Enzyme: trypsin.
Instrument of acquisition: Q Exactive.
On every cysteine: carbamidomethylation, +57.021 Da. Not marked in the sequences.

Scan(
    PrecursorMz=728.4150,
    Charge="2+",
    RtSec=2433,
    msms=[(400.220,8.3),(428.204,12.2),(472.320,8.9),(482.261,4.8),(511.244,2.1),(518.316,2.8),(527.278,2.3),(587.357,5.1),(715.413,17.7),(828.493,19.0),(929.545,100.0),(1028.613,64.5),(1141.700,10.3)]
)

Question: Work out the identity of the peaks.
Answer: 472.32: y4+, 527.28: b5+, 587.36: y5+, 715.41: y6+, 828.49: y7+, 929.55: y8+, 1028.61: y9+, 1141.70: y10+

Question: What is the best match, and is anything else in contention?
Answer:
1) AENLVTIQDAILR: 99%

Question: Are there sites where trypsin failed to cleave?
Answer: None present.

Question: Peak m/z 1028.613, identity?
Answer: Peak at m/z 1028.613, assigned y9+: the last 9 residues (VTIQDAILR), charge 1+.